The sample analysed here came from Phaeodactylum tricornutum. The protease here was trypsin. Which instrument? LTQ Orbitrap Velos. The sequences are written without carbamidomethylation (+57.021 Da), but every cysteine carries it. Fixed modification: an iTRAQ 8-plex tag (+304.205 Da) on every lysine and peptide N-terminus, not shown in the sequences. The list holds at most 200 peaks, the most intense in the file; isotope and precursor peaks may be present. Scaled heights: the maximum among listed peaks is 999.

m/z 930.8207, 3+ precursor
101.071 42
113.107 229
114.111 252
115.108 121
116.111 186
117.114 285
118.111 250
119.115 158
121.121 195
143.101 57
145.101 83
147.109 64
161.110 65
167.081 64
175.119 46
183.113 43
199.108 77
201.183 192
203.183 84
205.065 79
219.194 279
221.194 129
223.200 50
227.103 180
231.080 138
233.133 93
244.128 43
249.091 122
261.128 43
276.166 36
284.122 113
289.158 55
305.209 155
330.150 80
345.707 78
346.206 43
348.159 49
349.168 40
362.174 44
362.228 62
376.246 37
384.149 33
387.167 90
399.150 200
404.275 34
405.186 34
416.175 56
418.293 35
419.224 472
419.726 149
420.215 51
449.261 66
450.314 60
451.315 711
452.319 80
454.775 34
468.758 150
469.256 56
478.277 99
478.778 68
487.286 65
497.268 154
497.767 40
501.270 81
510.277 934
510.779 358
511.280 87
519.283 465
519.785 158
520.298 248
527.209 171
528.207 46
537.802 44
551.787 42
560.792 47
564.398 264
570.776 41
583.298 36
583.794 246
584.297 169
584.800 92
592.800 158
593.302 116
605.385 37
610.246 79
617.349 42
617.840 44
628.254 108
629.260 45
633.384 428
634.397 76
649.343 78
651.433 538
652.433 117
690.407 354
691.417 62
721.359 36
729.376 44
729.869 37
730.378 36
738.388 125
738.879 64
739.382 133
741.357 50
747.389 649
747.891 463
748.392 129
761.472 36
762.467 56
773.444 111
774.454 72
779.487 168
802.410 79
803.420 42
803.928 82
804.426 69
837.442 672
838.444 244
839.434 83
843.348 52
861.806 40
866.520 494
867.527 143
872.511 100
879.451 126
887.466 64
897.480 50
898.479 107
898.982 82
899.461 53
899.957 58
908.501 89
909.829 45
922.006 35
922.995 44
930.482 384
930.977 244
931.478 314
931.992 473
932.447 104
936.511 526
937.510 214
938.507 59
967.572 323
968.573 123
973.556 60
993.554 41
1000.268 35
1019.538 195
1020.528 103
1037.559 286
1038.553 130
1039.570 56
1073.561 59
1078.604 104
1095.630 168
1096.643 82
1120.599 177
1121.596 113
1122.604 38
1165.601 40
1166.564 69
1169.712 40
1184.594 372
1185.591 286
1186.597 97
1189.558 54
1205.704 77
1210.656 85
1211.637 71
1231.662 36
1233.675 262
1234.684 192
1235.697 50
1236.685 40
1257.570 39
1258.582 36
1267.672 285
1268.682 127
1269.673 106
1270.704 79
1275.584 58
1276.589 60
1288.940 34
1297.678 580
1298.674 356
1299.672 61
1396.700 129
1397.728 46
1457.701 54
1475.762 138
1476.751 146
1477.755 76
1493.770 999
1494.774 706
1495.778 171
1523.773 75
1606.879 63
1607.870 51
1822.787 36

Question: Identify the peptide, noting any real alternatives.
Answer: GSALGM[+15.9949]VTM[+15.9949]LPEGDQTSQSLK
ID confidence: confident
Not ruled out: none close

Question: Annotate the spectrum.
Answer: 101.07 -> imm(Q) | 113.11 -> reporter | 114.11 -> reporter | 115.11 -> reporter | 116.11 -> reporter | 117.11 -> reporter | 118.11 -> reporter | 119.12 -> reporter | 121.12 -> reporter | 199.11 -> PE-28 internal | 205.07 -> GM[+15.9949] internal | 227.10 -> PE internal | 231.08 -> TM[+15.9949]-18 internal | 233.13 -> M[+15.9949]L-28 internal | 249.09 -> TM[+15.9949] internal | 261.13 -> M[+15.9949]L internal | 284.12 -> PEG internal | 305.21 -> whole tag | 330.15 -> M[+15.9949]VT-18 internal | 348.16 -> M[+15.9949]VT internal | 362.17 -> TM[+15.9949]L internal | 362.23 -> b1 | 399.15 -> PEGD internal | 449.26 -> b2 | 451.32 -> y1 | 452.32 -> y1 isotope | 520.30 -> b3 | 527.21 -> PEGDQ internal | 564.40 -> y2 | 628.25 -> PEGDQT internal | 629.26 -> PEGDQT internal isotope | 633.38 -> b4 | 634.40 -> y3-17 | 651.43 -> y3 | 652.43 -> y3 isotope | 690.41 -> b5 | 738.39 -> y11-18^2 | 738.88 -> y11-17^2 | 747.39 -> y11^2 | 747.89 -> y11^2 isotope | 748.39 -> y11^2 2nd isotope | 761.47 -> y4-18 | 762.47 -> y4-17 | 773.44 -> b6-64 | 774.45 -> b6-64 isotope | 779.49 -> y4 | 803.93 -> y12^2 | 804.43 -> y12^2 isotope | 837.44 -> b6 | 838.44 -> b6 isotope | 866.52 -> y5 | 867.53 -> y5 isotope | 872.51 -> b7-64 | 936.51 -> b7 | 937.51 -> b7 isotope | 938.51 -> b7 2nd isotope | 967.57 -> y6 | 968.57 -> y6 isotope | 973.56 -> b8-64 | 1019.54 -> b8-18 | 1037.56 -> b8 | 1078.60 -> y7-17 | 1095.63 -> y7 | 1096.64 -> y7 isotope | 1120.60 -> b9-64 | 1121.60 -> b9-64 isotope | 1122.60 -> b9-64 2nd isotope | 1184.59 -> b9 | 1185.59 -> b9 isotope | 1186.60 -> b9 2nd isotope | 1210.66 -> y8 | 1233.68 -> b10-64 | 1234.68 -> b10-64 isotope | 1235.70 -> b10-64 2nd isotope | 1267.67 -> y9 | 1268.68 -> y9 isotope | 1269.67 -> a10 | 1297.68 -> b10 | 1298.67 -> b10 isotope | 1299.67 -> b10 2nd isotope | 1396.70 -> y10 | 1475.76 -> y11-18 | 1476.75 -> y11-17 | 1477.76 -> y11-17 isotope | 1493.77 -> y11 | 1494.77 -> y11 isotope | 1495.78 -> a12 | 1523.77 -> b12